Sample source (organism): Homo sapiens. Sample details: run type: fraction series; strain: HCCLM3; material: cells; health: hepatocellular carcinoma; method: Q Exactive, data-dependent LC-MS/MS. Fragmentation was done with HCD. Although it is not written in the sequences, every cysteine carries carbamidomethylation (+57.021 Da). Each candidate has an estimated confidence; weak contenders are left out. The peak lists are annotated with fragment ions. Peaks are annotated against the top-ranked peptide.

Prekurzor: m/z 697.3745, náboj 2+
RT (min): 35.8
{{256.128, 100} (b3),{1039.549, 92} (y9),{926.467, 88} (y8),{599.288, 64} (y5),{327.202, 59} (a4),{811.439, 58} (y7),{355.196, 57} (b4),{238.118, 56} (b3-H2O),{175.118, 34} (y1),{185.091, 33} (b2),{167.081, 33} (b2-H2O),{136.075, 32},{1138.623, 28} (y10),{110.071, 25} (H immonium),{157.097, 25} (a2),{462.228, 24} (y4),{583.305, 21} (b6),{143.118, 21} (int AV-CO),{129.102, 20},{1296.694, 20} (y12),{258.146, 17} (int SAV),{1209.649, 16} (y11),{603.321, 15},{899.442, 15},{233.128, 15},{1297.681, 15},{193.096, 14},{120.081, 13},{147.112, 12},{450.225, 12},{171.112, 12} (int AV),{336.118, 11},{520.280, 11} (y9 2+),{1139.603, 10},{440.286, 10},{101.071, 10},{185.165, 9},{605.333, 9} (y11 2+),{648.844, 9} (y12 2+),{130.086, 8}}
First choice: PSAVLDLVHSAER (firm, 99%)
Modifications: none
Matched intensity: 80%
Protein: Cytoplasmic tRNA 2-thiolation protein 1 (CTU1, Q7Z7A3)
Precursor neutral mass: 1392.734 Da